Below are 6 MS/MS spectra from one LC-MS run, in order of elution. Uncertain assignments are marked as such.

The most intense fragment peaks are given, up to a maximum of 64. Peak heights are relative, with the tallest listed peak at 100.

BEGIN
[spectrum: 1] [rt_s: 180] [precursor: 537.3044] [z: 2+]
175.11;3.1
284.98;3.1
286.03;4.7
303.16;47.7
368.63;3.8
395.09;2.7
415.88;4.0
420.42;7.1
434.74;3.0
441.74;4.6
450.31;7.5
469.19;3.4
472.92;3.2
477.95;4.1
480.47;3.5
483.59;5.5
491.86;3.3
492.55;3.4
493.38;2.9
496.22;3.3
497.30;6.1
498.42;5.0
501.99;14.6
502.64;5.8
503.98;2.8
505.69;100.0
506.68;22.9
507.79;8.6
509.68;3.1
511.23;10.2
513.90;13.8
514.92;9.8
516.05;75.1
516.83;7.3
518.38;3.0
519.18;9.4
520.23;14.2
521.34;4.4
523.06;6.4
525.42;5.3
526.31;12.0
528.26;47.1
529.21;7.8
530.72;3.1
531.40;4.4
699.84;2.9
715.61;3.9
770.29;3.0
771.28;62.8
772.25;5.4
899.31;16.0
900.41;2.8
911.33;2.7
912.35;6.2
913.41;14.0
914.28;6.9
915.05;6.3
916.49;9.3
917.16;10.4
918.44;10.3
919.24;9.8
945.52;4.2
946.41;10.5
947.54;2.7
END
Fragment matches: none made
ID: not identified

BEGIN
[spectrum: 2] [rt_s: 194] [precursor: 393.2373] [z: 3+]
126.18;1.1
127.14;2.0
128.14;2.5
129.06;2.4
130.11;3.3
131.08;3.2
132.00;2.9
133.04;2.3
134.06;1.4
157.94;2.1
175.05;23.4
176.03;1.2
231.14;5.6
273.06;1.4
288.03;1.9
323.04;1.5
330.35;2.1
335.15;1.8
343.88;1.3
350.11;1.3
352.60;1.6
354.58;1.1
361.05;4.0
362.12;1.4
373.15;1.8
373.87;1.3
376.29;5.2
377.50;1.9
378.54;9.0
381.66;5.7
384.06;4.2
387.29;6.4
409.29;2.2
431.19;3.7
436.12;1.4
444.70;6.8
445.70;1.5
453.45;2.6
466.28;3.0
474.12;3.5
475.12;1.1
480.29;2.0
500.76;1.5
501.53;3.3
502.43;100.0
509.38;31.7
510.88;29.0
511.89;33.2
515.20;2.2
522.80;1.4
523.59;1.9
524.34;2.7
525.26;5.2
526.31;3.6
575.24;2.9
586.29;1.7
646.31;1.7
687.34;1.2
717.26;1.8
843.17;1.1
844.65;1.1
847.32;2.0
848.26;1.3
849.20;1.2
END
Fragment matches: 175.05 y1, 361.05 y3, 474.12 y4, 231.14 b1 2+, 409.29 b5 2+, 444.70 b6 2+, 502.43 b7 2+, 157.94 y1-NH3, 515.20 b2-NH3, 387.29 precursor-H2O 3+, 362.12 y3 M+1, 475.12 y4 M+1
ID: (+304.21)-RAATLADR 0.98
Mods: an iTRAQ 8-plex tag on the N-terminus; Precursor mass error: +1.6 ppm; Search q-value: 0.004

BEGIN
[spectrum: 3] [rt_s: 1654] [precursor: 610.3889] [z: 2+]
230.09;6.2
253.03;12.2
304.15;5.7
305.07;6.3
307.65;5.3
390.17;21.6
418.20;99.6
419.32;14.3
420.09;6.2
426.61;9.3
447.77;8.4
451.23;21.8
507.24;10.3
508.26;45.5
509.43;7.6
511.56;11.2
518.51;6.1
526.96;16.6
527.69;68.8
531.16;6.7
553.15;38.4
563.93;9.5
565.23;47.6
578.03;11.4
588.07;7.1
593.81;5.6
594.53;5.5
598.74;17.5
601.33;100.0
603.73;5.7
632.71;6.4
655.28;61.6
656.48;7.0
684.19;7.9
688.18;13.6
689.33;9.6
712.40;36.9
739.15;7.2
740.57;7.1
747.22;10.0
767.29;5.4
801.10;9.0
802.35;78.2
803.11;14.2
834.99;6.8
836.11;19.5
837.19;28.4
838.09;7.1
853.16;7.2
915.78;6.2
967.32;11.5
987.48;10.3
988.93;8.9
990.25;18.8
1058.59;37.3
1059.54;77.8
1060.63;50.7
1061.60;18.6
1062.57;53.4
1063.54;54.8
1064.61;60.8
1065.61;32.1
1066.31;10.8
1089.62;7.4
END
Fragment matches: none made
ID: no confident match

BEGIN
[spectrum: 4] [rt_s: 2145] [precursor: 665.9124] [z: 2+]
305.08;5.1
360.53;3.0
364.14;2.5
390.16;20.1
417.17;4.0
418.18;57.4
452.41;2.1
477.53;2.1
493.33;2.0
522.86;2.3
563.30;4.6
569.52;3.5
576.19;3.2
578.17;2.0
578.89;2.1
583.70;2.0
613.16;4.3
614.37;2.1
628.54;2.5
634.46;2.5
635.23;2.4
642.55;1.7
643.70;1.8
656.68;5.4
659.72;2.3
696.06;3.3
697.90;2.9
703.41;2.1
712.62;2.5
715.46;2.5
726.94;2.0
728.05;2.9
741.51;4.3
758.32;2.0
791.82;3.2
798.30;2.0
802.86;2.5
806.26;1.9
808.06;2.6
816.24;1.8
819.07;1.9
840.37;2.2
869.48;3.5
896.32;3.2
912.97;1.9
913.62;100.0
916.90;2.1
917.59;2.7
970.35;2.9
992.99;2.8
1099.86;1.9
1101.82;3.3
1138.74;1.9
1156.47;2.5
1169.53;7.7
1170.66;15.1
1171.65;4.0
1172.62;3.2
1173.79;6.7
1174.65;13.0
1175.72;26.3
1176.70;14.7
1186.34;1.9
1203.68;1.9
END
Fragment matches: 703.41 y5, 913.62 y7, 418.18 b1, 628.54 b3, 741.51 b4, 869.48 b5, 390.16 a1
ID: (+304.21)-IPILQTWR 0.95
Mods: an iTRAQ 8-plex tag on the N-terminus; Precursor mass error: +2.0 ppm; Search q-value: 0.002

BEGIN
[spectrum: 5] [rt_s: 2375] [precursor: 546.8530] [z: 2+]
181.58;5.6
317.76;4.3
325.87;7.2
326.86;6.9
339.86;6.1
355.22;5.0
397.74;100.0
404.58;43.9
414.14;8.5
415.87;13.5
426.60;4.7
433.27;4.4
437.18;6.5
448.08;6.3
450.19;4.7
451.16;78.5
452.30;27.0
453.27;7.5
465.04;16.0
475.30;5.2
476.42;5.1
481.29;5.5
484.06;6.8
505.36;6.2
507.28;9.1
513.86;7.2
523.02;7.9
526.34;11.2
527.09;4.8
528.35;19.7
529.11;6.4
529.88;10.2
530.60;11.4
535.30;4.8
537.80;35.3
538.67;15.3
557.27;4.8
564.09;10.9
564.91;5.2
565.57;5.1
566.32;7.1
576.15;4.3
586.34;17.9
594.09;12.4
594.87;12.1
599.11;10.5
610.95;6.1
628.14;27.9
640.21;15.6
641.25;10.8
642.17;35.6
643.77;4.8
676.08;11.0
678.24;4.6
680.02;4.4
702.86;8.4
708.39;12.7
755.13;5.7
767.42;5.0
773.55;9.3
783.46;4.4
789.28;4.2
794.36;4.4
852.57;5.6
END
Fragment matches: none made
ID: no confident match

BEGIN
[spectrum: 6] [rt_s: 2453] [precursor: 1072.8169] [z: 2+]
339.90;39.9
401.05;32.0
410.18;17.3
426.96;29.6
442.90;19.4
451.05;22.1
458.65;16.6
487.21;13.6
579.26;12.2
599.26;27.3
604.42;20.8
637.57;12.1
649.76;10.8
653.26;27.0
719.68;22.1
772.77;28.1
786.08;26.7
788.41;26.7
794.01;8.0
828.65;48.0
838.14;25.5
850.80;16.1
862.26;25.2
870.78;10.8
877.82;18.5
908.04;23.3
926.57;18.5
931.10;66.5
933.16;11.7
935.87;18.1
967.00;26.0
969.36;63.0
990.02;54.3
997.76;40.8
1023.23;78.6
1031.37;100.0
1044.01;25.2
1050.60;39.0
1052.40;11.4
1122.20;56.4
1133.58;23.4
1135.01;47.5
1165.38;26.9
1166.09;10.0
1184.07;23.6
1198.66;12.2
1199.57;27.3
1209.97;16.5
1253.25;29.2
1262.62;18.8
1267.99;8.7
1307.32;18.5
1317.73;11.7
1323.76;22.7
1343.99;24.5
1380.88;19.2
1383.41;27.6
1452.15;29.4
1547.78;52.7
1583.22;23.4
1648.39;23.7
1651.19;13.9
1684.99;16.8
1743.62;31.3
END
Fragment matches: none made
ID: unidentified

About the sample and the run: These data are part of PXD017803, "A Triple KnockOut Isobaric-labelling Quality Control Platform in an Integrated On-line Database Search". The sample material stems from Saccharomyces cerevisiae. The protein sample was treated with trypsin for digestion. The method of fragmentation was CID. Fragment tolerance: 0.5 m/z.